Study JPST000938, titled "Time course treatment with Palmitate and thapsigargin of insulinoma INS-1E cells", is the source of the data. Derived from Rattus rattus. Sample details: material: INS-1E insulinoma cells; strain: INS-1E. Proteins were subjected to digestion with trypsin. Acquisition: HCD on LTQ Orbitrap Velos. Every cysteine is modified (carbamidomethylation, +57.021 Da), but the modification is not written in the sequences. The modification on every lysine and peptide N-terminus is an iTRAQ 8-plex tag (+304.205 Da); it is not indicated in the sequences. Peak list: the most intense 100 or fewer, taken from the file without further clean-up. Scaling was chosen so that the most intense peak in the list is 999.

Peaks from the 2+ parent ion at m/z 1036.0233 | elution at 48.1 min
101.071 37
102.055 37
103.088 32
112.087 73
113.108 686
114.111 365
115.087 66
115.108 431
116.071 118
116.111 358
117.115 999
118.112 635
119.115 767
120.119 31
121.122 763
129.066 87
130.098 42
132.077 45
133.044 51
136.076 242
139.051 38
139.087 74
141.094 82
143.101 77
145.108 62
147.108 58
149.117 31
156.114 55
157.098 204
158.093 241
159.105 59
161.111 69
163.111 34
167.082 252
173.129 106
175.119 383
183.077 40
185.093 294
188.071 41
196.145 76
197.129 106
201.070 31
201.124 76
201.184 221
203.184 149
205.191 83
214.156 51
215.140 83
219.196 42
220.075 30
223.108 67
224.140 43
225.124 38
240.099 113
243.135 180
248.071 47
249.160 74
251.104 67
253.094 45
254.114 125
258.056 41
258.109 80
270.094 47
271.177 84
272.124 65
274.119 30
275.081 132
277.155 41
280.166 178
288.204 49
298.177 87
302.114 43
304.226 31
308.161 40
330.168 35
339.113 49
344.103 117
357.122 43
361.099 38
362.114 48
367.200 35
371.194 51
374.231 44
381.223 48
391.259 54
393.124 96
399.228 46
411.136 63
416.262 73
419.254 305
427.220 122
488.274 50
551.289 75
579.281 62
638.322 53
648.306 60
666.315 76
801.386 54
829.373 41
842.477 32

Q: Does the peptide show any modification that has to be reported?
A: No, there is none to report.

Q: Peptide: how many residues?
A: 15 residues.

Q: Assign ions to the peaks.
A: y1 175.119; y2 288.204; y3 416.262; y7 842.477; b1 419.254; b2 579.281; b3 666.315; b4 829.373; y1-NH3 158.093; y2-NH3 271.177; y3-NH3 399.228; b3-H2O 648.306; a1 391.259; a2 551.289; a3 638.322; a4 801.386; internal SPS-H2O 254.114; internal SPS 272.124; internal PSL-H2O 280.166; internal PSL 298.177; internal SLE 330.168; internal LEQ 371.194; internal CSY-H2O 393.124; internal CSY 411.136; internal PSLE 427.220; immonium Q 101.071; immonium E 102.055; immonium R-NH3 112.087; immonium C(cam) 133.044; immonium Y 136.076; tag reporter 113.108; tag reporter 114.111; tag reporter 115.108; tag reporter 116.111; tag reporter 117.115; tag reporter 118.112; tag reporter 119.115; tag reporter 120.119; tag reporter 121.122

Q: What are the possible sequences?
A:
* NCSYLEASPSLEQLR (confidence 0.99)

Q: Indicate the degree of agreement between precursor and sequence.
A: Theoretical m/z 1036.0252; mass error -1.8 ppm.

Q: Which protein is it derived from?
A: Arginine--tRNA ligase, cytoplasmic (Rars1, P40329, Rattus norvegicus), residues 31 to 45 (shared; other genes: 1).

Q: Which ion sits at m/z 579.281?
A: mz=579.281; ion=b2; description=the first 2 residues (NC), charge 1+